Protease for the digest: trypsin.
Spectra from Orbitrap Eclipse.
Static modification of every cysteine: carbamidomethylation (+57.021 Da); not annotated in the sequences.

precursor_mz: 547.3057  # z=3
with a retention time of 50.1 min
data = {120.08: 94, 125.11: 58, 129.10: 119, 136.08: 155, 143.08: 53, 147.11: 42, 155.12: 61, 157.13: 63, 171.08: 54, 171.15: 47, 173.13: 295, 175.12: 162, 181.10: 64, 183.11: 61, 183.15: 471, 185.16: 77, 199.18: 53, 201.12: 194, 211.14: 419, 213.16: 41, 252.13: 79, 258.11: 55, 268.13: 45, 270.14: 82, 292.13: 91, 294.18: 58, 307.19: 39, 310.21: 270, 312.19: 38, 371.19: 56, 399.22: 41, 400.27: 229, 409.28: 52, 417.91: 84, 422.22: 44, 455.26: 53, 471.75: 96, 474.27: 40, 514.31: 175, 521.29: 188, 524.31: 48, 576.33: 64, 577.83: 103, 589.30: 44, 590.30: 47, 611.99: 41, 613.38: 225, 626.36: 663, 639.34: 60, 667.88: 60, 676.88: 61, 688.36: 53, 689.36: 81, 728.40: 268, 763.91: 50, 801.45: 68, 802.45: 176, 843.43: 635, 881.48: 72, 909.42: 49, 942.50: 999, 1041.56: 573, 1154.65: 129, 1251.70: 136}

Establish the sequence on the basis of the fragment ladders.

The neutral mass calculated from the precursor m/z 547.3057 and charge 3+ is 1638.895 Da.

Starting from water plus a proton (19.018), the y series reads from the C-terminus:
y1 175.12: +156.10 = R
y3 400.27: +225.15 = a gap that may be K + P (this step gives no order)
y4 514.31: +114.04 = N
y5 613.38: +99.07 = V
y6 728.40: +115.02 = D
y7 843.43: +115.03 = D
y8 942.50: +99.07 = V
y9 1041.56: +99.06 = V
y10 1154.65: +113.09 = L/I
y11 1251.70: +97.05 = P
What remains between the final y ion and the whole peptide (MH+)? 388.20 = a gap of unknown composition

These steps get as far as (388.20 Da)PLVVDDVN(225.15 Da)R, leaving the gaps open. Mass does not tell L from I, so L stands for either.

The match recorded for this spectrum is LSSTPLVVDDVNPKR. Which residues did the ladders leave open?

388.20 = LSST (calculated 388.196)
225.15 = PK (calculated 225.148)
Calculated mass 1638.894 Da; observed 1638.895 Da.

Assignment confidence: 99%
Peaks accounted for:
  173.13 a2
  175.12 y1
  183.11 b2-H2O
  183.15 internal PL-CO
  185.16 internal LV-CO
  201.12 b2
  211.14 internal PL
  213.16 internal LV
  270.14 b3-H2O
  294.18 internal TPL-H2O
  307.19 y5++
  310.21 internal PLV
  312.19 internal TPL
  371.19 b4-H2O
  399.22 internal STPL
  400.27 y3
  409.28 internal PLVV
  422.22 y7++
  471.75 y8++
  514.31 y4
  521.29 y9++
  524.31 internal PLVVD
  577.83 y10++
  613.38 y5
  626.36 y11++
  639.34 internal PLVVDD
  667.88 y12-H2O++
  676.88 y12++
  728.40 y6
  763.91 y14++
  843.43 y7
  942.50 y8
  1041.56 y9
  1154.65 y10
  1251.70 y11